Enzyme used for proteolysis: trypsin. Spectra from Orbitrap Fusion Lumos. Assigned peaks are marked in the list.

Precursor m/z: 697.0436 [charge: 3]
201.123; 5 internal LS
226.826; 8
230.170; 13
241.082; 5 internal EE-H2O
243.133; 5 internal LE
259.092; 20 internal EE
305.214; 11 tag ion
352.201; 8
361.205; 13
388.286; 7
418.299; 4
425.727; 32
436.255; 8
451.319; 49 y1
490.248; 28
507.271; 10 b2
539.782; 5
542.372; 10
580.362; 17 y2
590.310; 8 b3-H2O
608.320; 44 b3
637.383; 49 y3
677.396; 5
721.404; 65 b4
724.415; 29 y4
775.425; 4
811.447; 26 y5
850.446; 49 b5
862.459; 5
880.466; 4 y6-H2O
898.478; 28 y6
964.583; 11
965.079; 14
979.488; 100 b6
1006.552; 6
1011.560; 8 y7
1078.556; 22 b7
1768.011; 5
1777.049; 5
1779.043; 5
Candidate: (tmtpro)-SDTLEEVLSSSGEK(tmtpro)
Certainty: 0.99
Other possibilities: none
Elemental formula: C76[13C]14H151N17[15N]4O34; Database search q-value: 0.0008; Peptide ends: one end was not made by the enzyme; Residues the ladder does not order: S1-D2